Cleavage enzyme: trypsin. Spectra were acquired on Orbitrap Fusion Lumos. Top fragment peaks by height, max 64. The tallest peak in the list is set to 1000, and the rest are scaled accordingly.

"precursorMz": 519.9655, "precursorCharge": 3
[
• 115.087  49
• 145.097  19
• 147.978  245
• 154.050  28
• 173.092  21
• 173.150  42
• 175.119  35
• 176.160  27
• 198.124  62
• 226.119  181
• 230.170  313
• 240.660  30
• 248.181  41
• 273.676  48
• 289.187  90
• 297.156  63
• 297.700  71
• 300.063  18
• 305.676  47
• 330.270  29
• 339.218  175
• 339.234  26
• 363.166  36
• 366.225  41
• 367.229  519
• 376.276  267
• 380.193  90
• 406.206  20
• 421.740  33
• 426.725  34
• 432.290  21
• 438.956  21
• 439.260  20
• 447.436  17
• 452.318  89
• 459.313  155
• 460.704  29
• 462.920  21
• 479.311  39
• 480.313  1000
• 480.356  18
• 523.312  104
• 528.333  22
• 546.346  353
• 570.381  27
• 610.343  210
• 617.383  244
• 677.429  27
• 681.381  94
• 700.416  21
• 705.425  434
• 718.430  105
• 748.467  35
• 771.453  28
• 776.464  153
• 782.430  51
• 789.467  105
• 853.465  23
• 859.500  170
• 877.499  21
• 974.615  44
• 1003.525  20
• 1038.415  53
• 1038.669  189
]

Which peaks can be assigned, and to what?
b2 = 480.313; b1 = 367.229; b4 = 705.425; y3-CH4SO = 546.346; cleaved tag = 230.170; y1 = 376.276; y4-CH4SO = 617.383; y3 = 610.343; PQ internal = 226.119; b6-H2O = 859.500; y2-CH4SO = 459.313; b5 = 776.464; y6-CH4SO = 789.467; y5-CH4SO = 718.430; y2 = 523.312; y4 = 681.381; b3 2+ = 289.187; a2 = 452.318; PQA internal = 297.156; PQ-CO internal = 198.124; y5 = 782.430; y3-CH4SO 2+ = 273.676; y3 2+ = 305.676; a5 = 748.467; b2 2+ = 240.660; a4 = 677.429; a1 = 339.234; y6 = 853.465; AT internal = 173.092; b6 2+ = 439.260; AT-CO internal = 145.097

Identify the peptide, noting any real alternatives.
(tmt)-HIPQATASM(ox)K(tmt) [0.99]

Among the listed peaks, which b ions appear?
b1, b2, b3, b4, b5 and b6.

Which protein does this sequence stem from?
D-3-phosphoglycerate dehydrogenase (LOC119863969, A0A8I3MV74), residues 120 to 129; the same sequence is also encoded elsewhere (other genes: 5).

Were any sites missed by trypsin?
The peptide contains none.